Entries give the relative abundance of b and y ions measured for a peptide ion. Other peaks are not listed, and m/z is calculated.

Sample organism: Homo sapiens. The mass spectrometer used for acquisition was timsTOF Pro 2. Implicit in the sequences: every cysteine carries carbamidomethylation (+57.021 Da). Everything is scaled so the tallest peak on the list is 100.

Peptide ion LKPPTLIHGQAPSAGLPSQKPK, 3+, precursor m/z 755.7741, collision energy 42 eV
1340.7686 29 b13
1180.6685 36 y12
1156.6837 24 b11
1109.6313 23 y11
1012.5786 54 y10
1012.5680 44 y20(2+)
964.0416 45 y19(2+)
925.5466 26 y9
915.5153 42 y18(2+)
854.5094 44 y8
797.4880 47 y7
684.4039 100 y6
683.3779 40 y14(2+)
650.4236 38 b6
587.3511 58 y5
555.3193 44 y11(2+)
372.2605 68 y3

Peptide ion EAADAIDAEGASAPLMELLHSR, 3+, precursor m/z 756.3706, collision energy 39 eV
1381.7256 22 y13
1253.6671 33 y11
1172.5066 5 b13
1166.6350 47 y10
1095.5979 76 y9
1014.4374 32 b11
998.5452 23 y8
998.4938 50 y19(2+)
940.9803 34 y18(2+)
905.4618 67 y17(2+)
886.3788 23 b9
885.4611 28 y7
848.9198 100 y16(2+)
791.4063 65 y15(2+)
757.3363 27 b8
755.8878 26 y14(2+)
754.4206 47 y6
691.3665 29 y13(2+)
686.2991 37 b7
627.3372 69 y11(2+)
625.3780 57 y5
583.8212 15 y10(2+)
571.2722 69 b6
548.3026 83 y9(2+)
512.2939 46 y4
458.1881 65 b5
443.2342 59 y7(2+)
399.2099 70 y3
387.1510 58 b4
262.1510 47 y2

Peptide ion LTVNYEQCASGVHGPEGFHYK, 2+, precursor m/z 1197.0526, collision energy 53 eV
1516.6849 100 b14
1322.6045 80 b12
1227.5906 78 y11
1071.5006 20 y9
934.4418 100 y8
848.4149 53 b7

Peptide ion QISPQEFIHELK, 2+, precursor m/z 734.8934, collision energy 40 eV
1227.6368 100 y10
1140.6047 40 y9
1043.5520 56 y8
915.4935 53 y7
786.4509 46 y6
639.3824 54 y5
526.2984 84 y4
329.1819 77 b3

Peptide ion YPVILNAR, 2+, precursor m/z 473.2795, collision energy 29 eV
782.4883 49 y7
700.4028 4 b6
685.4355 91 y6
586.3671 100 y5
586.3599 61 b5
473.2831 50 y4
473.2758 53 b4
360.1918 47 b3
261.1234 29 b2

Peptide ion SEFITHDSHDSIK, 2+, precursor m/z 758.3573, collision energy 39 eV
1369.6019 18 b12
1299.6328 36 y11
1152.5643 81 y10
1039.4803 40 y9
938.4326 83 y8
917.4000 45 b8
830.3679 45 b7
801.3737 60 y7
715.3409 72 b6
686.3468 59 y6
578.2820 100 b5
364.1503 95 b3

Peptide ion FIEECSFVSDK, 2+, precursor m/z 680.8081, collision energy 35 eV
1100.4564 61 y9
1099.4764 52 b9
971.4139 28 y8
842.3713 29 y7
595.3086 22 y5
448.2402 100 y4
390.2024 26 b3
349.1718 40 y3